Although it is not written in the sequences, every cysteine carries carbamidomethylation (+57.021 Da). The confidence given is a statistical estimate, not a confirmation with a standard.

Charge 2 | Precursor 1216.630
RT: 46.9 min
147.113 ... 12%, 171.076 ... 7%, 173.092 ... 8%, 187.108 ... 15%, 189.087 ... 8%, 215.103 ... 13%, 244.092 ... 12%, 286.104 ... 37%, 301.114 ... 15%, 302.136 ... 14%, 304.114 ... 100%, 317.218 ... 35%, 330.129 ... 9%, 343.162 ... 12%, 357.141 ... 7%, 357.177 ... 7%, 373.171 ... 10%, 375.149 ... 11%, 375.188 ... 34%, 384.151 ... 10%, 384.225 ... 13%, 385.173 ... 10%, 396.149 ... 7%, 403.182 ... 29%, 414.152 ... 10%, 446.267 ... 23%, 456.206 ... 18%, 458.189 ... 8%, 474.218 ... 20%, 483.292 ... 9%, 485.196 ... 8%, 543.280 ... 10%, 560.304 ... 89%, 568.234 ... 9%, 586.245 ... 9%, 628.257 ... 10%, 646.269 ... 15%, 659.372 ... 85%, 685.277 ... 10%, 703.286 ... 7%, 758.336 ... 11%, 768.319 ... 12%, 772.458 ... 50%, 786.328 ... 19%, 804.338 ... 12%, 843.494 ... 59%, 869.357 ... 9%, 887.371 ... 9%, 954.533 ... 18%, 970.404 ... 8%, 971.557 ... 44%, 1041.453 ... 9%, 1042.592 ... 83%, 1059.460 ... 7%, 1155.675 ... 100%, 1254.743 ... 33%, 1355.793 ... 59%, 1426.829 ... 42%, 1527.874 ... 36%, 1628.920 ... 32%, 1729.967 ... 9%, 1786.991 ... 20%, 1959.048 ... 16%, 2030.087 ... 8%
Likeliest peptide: TSDVAGDGTTTATVLAQAIVNEGLK
Est. probability: 99%
Other possibilities: none close
Modifications: none | Elemental formula: C102H174N28O40 | Share of listed intensity explained: 89% | Backbone bonds with an ion: 20 of 24 | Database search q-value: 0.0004 | Observed mass: 2431.245 Da | Order not shown by the fragments: T1-S2, G6-D7, N21-E22, G23-L24
Interpreted peaks: 147.113 is y1+; 317.218 is y3+; 560.304 is y5+; 659.372 is y6+; 772.458 is y7+; 843.494 is y8+; 971.557 is y9+; 1042.592 is y10+; 1155.675 is y11+; 1254.743 is y12+; 1355.793 is y13+; 1426.829 is y14+; 1527.874 is y15+; 1628.920 is y16+; 1729.967 is y17+; 1786.991 is y18+; 1959.048 is y20+; 2030.087 is y21+; 189.087 is b2+; 304.114 is b3+; 403.182 is b4+; 474.218 is b5+; 646.269 is b7+; 703.286 is b8+; 804.338 is b9+; 543.280 is y5-NH3+; 954.533 is y9-NH3+; 171.076 is b2-H2O+; 286.104 is b3-H2O+; 385.173 is b4-H2O+; 456.206 is b5-H2O+; 628.257 is b7-H2O+; 685.277 is b8-H2O+; 786.328 is b9-H2O+; 887.371 is b10-H2O+; 1059.460 is b12-H2O+; 375.188 is a4+; 173.092 is int. TA; 187.108 is int. DV-CO; 215.103 is int. DV; 244.092 is int. NE; 301.114 is int. NEG; 302.136 is int. SDV; 343.162 is int. VNE; 373.171 is int. SDVA; 375.149 is int. DGTT; 384.225 is int. LAQA

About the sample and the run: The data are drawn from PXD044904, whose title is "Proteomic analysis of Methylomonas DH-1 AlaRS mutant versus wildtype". The sample under study is from Methylomonas sp. The study asks why a single-point mutation (L219M) in alanyl-tRNA synthetase raises lactate tolerance in the methanotroph Methylomonas sp. DH-1. Whole-cell proteomes of strains carrying wild-type AlaRS or AlaRS L219M were compared under normal growth and lactate stress. Sample details: strain: DH-1; material: cells; medium: nitrate mineral salts medium with 20% methane. Proteolysis was carried out with trypsin. Instrument = Q Exactive Plus; fragmentation = HCD.